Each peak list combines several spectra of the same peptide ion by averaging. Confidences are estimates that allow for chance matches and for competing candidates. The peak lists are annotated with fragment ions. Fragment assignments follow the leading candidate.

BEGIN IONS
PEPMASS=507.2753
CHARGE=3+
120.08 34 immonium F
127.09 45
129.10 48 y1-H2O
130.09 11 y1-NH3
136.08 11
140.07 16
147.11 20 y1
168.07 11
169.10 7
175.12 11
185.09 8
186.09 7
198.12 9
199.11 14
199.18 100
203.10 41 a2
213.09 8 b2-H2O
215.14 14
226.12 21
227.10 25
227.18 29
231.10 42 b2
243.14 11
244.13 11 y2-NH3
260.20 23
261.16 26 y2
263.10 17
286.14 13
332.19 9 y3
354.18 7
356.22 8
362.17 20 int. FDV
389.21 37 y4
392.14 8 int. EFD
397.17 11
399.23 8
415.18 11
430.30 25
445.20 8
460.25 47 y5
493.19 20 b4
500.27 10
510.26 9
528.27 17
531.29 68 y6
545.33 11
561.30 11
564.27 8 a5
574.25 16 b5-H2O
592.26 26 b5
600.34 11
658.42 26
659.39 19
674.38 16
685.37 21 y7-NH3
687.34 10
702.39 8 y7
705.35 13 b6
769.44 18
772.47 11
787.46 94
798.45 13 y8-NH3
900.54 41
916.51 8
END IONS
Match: TEFDVILK(carb)AAGANK
Match confidence: 0.99
Chemical formula: C67H110N18O22 | Theoretical neutral mass: 1518.8042 Da | Share of listed intensity explained: 42% | Protein match: Large ribosomal subunit protein bL12 (rplL, P0A7K2) | Location: 53-66

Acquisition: The analysed material came from Escherichia coli. Tandem mass spectra were obtained by HCD.